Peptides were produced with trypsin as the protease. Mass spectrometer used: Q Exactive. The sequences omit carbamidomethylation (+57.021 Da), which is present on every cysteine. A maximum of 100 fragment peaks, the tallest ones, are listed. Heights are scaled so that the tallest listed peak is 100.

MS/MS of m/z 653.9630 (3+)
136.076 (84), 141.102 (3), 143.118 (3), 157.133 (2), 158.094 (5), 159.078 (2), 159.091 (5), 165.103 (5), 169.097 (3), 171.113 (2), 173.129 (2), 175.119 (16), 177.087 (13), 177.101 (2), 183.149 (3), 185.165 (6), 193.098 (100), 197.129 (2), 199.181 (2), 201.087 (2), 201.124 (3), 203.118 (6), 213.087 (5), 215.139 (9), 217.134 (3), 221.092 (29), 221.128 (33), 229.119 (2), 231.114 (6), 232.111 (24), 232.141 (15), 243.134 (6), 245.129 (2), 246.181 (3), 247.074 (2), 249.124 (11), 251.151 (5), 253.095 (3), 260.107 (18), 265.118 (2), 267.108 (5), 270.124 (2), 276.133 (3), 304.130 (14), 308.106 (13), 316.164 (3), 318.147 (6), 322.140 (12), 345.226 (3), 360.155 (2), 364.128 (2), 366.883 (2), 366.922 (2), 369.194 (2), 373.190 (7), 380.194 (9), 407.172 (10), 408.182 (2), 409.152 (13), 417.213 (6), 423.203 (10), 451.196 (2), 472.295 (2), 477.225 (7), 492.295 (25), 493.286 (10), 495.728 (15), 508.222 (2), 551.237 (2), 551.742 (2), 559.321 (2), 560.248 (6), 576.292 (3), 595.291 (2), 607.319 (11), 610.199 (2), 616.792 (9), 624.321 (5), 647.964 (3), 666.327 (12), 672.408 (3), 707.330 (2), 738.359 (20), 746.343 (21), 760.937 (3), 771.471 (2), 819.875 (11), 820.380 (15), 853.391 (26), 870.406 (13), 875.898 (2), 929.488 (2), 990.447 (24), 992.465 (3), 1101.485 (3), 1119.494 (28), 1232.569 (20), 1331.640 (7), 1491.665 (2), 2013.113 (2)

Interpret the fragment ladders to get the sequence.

The precursor at m/z 653.9630, charge 3+, has a neutral mass of 1958.867 Da.

With water plus a proton (19.018) as the starting point, the y ladder from the C-terminus reads:
y1 175.119: +156.101 = R
y2 232.141: +57.022 = G
y3 345.226: +113.085 = L/I
y4 492.295: +147.069 = F
y5 607.319: +115.024 = D
y6 738.359: +131.040 = M
y7 853.391: +115.032 = D
y8 990.447: +137.056 = H
y9 1119.494: +129.047 = E
y10 1232.569: +113.075 = L/I
y11 1331.640: +99.071 = V
y12 1491.665: +160.025 = C(+57.02)
Step from the final y ion to the whole peptide (MH+): 468.21 = an unresolved gap

b ladder, starting at 1.007 for a proton, read from the N-terminus:
b2 221.092: +220.085 = maybe G + Y; order not shown
b3 322.140: +101.048 = T

Joining the ladders at b 322.140 and y 1491.665: 147.08 = F

Partial sequence: (220.085 Da)TFCVLEHDMDFLGR. Mass does not tell L from I, so L stands for either.

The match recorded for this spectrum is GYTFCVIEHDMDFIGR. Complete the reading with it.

GY weighs 220.085, for the gap of 220.085.
Its calculated mass is 1958.866 Da, and the precursor gives 1958.867.

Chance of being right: 99%
Annotation:
y1 175.119
y2 232.141
y3 345.226
y4 492.295
y5 607.319
y6 738.359
y7 853.391
y8 990.447
y8++ 495.728
y9 1119.494
y9++ 560.248
y10 1232.569
y10++ 616.792
y11 1331.640
y11++ 666.327
y12 1491.665
y12++ 746.343
y13++ 819.875
y14++ 870.406
b2 221.092
b3 322.140
y1-NH3 158.094
y9-H2O 1101.485
y9-H2O++ 551.237
y9-NH3++ 551.742
b3-H2O 304.130
b4-H2O 451.196
a2 193.098
parent-H2O+++ 647.964
int(IG-CO) 143.118
int(IG) 171.113
int(IE-CO) 215.139
int(TF-CO) 221.128
int(TF-H2O) 231.114
int(CV-CO) 232.111
int(IE) 243.134
int(DM) 247.074
int(TF) 249.124
int(HD) 253.095
int(CV) 260.107
int(YT) 265.118
int(EH) 267.108
int(FC) 308.106
int(CVI) 373.190
int(IEH) 380.194
int(FCV) 407.172
int(TFC) 409.152
int(TFCV) 508.222
Imm-Y 136.076
y13++ isotope 820.380